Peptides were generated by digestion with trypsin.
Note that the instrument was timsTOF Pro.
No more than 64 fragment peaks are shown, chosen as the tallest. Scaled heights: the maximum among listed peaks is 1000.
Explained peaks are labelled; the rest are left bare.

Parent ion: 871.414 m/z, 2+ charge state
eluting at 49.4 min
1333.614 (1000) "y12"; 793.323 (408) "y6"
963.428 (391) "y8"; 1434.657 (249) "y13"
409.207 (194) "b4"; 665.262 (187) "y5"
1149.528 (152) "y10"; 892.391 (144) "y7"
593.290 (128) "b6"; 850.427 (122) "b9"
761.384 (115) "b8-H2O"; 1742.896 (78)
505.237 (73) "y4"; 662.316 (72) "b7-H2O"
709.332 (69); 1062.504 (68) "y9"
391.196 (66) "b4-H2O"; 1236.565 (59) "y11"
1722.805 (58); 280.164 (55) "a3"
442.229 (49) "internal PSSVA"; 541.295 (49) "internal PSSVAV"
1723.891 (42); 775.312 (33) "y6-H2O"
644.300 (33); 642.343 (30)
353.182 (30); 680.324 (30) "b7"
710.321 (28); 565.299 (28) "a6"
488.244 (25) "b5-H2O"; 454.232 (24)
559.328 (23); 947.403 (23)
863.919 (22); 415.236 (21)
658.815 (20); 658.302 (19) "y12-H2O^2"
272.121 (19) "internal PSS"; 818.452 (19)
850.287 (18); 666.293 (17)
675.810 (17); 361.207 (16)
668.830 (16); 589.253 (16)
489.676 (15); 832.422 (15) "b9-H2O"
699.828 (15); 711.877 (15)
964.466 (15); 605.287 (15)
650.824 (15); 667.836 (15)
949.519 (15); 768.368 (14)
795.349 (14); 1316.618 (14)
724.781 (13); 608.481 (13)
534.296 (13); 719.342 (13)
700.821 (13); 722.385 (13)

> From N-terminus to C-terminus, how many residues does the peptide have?
16 residues long.

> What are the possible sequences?
[-17.0265]-QPVTPSSVAVQC[+57.0215]SENR, probability 0.99

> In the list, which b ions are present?
b4, b6, b7 and b9.